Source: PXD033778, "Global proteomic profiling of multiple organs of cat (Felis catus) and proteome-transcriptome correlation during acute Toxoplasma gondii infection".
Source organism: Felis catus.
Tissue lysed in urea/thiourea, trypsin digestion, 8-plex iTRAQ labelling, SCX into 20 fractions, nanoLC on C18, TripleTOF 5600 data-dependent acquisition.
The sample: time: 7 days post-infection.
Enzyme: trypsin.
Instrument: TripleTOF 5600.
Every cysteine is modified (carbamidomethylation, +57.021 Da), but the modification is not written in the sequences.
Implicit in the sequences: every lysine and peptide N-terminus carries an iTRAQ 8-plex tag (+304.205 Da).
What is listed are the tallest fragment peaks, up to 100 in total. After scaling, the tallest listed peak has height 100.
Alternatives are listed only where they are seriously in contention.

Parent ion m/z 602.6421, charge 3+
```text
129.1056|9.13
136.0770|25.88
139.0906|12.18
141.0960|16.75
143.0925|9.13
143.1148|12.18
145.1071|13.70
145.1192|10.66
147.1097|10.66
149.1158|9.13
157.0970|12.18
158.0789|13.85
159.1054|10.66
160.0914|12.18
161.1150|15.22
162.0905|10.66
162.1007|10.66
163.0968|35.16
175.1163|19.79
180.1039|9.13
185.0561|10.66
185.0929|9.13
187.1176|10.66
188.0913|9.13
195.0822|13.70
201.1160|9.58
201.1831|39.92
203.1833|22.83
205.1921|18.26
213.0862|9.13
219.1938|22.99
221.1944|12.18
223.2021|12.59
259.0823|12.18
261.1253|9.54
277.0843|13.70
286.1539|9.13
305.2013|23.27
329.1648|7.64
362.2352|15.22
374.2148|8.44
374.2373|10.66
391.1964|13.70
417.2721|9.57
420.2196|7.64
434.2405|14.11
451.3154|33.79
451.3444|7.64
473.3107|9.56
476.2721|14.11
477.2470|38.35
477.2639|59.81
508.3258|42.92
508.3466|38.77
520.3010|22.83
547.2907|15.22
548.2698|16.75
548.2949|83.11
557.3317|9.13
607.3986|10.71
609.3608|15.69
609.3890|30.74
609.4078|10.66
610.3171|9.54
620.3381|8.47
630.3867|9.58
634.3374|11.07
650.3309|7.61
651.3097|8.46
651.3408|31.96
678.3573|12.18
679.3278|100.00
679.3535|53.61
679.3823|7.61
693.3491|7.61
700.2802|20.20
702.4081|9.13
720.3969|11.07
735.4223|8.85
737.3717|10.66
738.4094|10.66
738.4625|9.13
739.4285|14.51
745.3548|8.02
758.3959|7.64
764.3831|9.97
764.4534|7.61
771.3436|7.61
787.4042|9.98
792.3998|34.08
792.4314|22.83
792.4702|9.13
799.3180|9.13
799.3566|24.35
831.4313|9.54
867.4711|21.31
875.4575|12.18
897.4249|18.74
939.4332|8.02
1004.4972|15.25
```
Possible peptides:
#1 GDAMIM(+15.99)EETGK - 99%
PTMs: oxidation on M6 | Formula: C61[13C]14H128N18[15N]2O26S2 | Monoisotopic mass: 1804.9160 Da | Precursor mass error: -6.4 ppm | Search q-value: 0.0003 | Protein: Peptidase M24 domain-containing protein (PA2G4, A0ABI7ZN17) | Residues whose order the peaks leave open: none
Fragment assignments:
y3^2	305.2013
b1	362.2352
y8^3	420.2196
y5^2	434.2405
y1	451.3154
b2	477.2639
y2	508.3466
a3	520.3010
b3	548.2949
y3	609.3890
a4	651.3408
b4	679.3278
b5	792.4314
y5	867.4711
b6-64	875.4575